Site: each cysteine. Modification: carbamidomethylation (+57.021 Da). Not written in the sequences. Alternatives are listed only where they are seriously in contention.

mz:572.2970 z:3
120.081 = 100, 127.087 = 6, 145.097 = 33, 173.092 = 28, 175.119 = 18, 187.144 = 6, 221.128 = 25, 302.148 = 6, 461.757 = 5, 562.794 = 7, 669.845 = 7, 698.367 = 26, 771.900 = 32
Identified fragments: y1 at 175.119 | y7^2 at 461.757 | y9^2 at 562.794 | y12^2 at 698.367 | y13^2 at 771.900 | b2 at 173.092 | b3-H2O at 302.148 | a2 at 145.097 | Imm-F at 120.081
Potential peptides:
- ATFGTLSDRLTETFR 0.90
Elemental formula: C75H119N21O25 | Calculated mass: 1713.8686 Da | Mass error: +0.3 ppm | Intensity explained: 85% | Cleavages seen: 5 of 14 | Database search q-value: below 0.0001 | Neutral mass: 1713.869 Da

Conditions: The sample was taken from Microbacterium sp. The sample: strain: Viu2A. The proteins were cleaved with trypsin. Data acquired on Q Exactive HF.